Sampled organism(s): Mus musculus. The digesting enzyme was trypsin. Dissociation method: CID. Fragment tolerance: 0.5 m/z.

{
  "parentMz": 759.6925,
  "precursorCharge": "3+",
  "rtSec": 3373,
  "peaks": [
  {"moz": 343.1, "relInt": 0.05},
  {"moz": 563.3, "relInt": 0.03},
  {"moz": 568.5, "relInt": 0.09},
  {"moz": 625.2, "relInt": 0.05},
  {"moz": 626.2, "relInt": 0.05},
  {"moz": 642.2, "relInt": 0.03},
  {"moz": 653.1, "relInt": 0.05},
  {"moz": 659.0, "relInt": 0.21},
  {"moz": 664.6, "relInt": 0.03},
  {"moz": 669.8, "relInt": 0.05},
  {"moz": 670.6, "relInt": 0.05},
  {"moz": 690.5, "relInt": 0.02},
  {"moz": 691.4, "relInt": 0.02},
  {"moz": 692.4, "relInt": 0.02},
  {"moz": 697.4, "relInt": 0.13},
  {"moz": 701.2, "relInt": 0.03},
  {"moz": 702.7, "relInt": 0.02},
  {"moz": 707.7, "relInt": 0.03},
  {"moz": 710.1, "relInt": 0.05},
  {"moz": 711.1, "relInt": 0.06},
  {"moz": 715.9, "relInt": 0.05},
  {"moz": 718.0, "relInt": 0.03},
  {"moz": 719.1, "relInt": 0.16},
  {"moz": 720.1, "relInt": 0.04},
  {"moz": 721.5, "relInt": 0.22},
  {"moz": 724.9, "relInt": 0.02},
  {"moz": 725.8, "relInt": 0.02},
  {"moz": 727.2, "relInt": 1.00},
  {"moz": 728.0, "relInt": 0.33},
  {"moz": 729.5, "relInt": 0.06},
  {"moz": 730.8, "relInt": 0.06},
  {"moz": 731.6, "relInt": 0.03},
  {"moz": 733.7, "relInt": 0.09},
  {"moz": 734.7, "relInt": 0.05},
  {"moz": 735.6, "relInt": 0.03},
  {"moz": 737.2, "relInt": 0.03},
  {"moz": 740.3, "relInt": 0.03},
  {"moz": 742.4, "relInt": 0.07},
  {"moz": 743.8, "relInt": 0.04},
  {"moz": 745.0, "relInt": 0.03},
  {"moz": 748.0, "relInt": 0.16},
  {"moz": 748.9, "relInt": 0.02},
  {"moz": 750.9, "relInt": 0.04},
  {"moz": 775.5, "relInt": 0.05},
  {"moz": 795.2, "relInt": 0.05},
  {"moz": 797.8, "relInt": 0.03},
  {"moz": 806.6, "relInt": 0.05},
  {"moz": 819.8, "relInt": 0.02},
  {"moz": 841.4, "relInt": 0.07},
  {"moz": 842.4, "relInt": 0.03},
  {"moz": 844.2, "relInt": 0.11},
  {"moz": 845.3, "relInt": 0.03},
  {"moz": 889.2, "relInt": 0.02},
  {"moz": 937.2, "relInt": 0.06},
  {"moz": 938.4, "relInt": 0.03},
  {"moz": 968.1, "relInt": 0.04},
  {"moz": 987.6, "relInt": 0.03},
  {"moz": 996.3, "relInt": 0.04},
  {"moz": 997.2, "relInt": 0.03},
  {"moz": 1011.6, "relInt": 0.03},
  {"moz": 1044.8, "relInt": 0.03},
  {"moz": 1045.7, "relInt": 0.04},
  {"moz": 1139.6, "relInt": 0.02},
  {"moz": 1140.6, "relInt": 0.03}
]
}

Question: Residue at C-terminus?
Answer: Residue: arginine (R).

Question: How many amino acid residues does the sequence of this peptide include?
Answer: Peptide length = 20 residues.

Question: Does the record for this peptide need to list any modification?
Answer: Yes, it bears phosphorylation on S15.

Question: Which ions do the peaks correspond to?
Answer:
mz,ion
343.1,y3 +PAR
568.5,y5 +PK
719.1,y12^2
775.5,y13^2 +L
844.2,y14^2 +H
987.6,y17^2 +TGE
659.0,y17^3
697.4,y18^3 +D
728.0,b7
841.4,b8 +L
1011.6,b10 +GL
1139.6,b11 +Q
806.6,b15-H3PO4^2
727.2,prec-H3PO4^3
842.4,b8 13C

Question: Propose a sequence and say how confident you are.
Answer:
1. STDTGEHLGLQFQQS[Phospho]PKPAR, probability 0.99